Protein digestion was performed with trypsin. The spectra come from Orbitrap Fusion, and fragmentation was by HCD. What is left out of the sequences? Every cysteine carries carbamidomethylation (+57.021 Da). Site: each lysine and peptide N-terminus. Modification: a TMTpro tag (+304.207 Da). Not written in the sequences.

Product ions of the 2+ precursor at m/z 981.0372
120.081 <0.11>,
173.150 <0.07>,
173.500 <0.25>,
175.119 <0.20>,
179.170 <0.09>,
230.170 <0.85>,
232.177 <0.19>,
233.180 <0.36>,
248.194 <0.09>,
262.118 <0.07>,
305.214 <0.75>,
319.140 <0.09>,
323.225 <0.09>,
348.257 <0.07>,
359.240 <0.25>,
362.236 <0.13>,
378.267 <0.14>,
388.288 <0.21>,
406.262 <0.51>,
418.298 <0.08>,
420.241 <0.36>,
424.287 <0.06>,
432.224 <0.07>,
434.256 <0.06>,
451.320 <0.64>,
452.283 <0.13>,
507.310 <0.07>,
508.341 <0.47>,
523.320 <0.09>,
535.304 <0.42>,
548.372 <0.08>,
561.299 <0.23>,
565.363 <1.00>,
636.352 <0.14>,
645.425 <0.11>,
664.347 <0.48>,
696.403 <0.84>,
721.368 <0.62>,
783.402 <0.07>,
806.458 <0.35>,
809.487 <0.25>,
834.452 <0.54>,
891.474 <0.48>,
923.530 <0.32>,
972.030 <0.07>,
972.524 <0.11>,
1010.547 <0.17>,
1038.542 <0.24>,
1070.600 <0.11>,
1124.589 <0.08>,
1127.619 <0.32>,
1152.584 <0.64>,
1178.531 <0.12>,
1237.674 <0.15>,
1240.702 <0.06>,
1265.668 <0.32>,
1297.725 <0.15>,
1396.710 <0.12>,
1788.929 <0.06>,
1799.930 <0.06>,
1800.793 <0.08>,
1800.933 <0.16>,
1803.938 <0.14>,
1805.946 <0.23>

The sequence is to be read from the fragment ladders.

Neutral mass 1960.060 Da (precursor m/z 981.0372, 2+).

The y series is read from the C-terminus and starts from water plus a proton (19.018):
y1 451.320: +432.302 = K(+304.21)
y2 508.341: +57.021 = G
y3 565.363: +57.022 = G
y4 696.403: +131.040 = M
y5 809.487: +113.084 = L/I
y6 923.530: +114.043 = N
y7 1070.600: +147.070 = F
y8 1127.619: +57.019 = G
y9 1240.702: +113.083 = L/I
y10 1297.725: +57.023 = G
The last y ion falls 663.34 short of MH+, which corresponds to residues not identified by this step

Take a proton (1.007) as the start and read the b series from the N-terminus:
b1 406.262: +405.255 = T with the terminal +304.21
b2 535.304: +129.042 = E
b3 664.347: +129.043 = E
b4 721.368: +57.021 = G
b5 834.452: +113.084 = L/I
b6 891.474: +57.022 = G
b7 1038.542: +147.068 = F
b8 1152.584: +114.042 = N
b9 1265.668: +113.084 = L/I
b10 1396.710: +131.042 = M
Step from the last b ion to MH+ less water: 546.35 = perhaps K(+304.21) + N (order unknown)

This spectrum was matched to TEEGLGFNIMGGK, which has a computed mass of 1960.058 Da. Telling L from I takes more than these masses.

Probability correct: 99%
Marked peaks: {"451.320": "y1", "508.341": "y2", "565.363": "y3", "696.403": "y4", "809.487": "y5", "923.530": "y6", "1070.600": "y7", "1127.619": "y8", "1240.702": "y9", "1297.725": "y10", "406.262": "b1", "535.304": "b2", "664.347": "b3", "721.368": "b4", "834.452": "b5", "891.474": "b6", "1038.542": "b7", "1152.584": "b8", "1265.668": "b9", "1396.710": "b10", "378.267": "a1", "507.310": "a2", "636.352": "a3", "806.458": "a5", "1010.547": "a7", "1124.589": "a8", "1237.674": "a9", "972.030": "parent-H2O^2", "972.524": "parent-NH3^2", "262.118": "internal-FN", "319.140": "internal-GFN", "432.224": "internal-LGFN", "120.081": "immonium F", "305.214": "whole tag"}
Probably co-isolated: FAMEPEEFDSDALR [z=2] - y1 175.119, y3 359.240, b2 523.320, y5 561.299, b4 783.402, y10 1178.531